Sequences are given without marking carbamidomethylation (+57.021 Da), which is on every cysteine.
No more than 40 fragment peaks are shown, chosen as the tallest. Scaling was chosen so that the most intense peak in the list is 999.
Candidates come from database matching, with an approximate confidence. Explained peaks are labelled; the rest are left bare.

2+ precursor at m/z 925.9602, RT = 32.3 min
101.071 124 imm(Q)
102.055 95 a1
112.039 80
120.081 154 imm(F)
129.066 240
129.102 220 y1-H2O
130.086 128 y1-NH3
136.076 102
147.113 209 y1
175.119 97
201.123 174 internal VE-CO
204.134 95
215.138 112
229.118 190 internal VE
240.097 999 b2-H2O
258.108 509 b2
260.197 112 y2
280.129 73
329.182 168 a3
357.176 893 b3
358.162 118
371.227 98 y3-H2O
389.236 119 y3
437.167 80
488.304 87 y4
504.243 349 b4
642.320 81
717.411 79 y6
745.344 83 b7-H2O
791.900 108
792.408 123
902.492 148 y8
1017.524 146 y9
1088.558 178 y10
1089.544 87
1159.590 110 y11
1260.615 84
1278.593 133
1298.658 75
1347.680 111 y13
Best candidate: (+42.01)-SQVFSTAADGQTQVEIK, 0.99
Formula: C79H127N21O30
Precursor mass error: +0.0 ppm
Intensity explained: 76%
Order not fixed by the main ion series: S1-Q2, S5-T6, G10-Q11, T12-Q13

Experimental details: Sample organism: Homo sapiens. Recorded for this sample: run type: fraction series; material: post-mortem brain tissue; clinical group: dementia; fraction: ERLIC fraction 13. Digestion enzyme: trypsin. Fragmentation used: HCD.